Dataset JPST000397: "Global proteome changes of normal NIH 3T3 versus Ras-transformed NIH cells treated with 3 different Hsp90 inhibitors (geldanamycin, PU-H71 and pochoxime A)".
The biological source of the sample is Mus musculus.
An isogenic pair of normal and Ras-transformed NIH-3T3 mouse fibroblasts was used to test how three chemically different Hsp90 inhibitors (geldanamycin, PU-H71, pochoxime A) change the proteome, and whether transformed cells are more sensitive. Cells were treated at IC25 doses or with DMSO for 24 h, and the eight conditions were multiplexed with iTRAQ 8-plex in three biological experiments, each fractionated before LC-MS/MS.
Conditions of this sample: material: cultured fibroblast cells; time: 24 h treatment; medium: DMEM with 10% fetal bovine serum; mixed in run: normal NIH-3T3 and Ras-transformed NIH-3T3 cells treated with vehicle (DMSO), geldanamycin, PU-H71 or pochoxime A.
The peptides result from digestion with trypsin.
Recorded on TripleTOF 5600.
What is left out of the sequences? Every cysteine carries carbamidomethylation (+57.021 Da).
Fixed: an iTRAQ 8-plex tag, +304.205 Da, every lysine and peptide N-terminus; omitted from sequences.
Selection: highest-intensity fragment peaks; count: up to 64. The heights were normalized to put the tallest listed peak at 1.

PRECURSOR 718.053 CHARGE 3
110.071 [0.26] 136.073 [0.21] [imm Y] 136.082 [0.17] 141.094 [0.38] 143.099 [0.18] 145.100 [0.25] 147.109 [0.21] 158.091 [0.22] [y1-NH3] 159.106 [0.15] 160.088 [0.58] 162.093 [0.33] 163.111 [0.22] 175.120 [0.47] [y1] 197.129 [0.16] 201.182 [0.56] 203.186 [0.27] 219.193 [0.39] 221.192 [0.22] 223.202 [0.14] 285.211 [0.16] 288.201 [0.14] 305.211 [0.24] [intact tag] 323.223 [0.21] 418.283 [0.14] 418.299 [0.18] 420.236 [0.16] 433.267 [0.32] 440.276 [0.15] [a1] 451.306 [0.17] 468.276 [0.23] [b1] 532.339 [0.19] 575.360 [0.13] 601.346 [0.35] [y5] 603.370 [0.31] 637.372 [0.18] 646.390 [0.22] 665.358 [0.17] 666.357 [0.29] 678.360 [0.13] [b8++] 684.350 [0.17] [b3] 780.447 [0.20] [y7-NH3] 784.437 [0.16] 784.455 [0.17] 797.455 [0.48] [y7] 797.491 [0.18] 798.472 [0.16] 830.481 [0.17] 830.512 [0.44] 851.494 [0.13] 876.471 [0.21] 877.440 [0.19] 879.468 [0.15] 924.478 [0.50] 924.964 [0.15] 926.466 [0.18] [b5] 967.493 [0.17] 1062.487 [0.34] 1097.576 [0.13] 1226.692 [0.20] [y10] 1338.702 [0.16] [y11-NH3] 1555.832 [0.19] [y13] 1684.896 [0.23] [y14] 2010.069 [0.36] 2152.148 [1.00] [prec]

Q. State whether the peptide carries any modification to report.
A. None to report.

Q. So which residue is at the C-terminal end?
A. Arginine, i.e. R.

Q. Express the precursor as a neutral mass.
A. The expression (m/z − 1.00728) × 3 evaluates to 2151.137 Da.

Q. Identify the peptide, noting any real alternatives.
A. YESLELCRPVLQQGR [99%]